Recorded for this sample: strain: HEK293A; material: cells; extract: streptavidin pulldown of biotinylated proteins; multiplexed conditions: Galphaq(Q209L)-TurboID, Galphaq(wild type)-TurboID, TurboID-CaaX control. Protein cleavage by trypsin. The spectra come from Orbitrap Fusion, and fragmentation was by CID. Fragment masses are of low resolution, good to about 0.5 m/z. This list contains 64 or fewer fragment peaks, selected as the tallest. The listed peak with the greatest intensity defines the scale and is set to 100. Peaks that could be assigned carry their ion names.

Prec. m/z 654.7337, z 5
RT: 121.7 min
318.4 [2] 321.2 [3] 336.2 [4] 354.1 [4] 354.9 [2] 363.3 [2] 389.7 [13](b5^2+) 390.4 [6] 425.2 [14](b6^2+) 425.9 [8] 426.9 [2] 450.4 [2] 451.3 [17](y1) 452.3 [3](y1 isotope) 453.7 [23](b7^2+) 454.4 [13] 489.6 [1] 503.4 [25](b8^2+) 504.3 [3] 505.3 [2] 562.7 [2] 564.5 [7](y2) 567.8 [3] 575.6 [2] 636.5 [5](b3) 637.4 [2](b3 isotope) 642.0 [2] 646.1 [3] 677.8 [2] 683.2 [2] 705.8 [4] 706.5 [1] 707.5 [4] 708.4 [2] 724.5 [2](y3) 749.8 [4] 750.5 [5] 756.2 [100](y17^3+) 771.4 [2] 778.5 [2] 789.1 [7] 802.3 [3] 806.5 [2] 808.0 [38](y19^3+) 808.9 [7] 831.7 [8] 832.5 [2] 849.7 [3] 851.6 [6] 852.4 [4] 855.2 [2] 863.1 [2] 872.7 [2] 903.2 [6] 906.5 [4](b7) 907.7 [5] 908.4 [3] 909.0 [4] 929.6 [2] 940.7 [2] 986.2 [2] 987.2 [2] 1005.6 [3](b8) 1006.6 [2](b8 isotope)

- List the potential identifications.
  1) (+304.21)-SIMAAAGVPVVEGYHGEDQSDQC(+57.02)LK(+304.21) (prob. 0.99)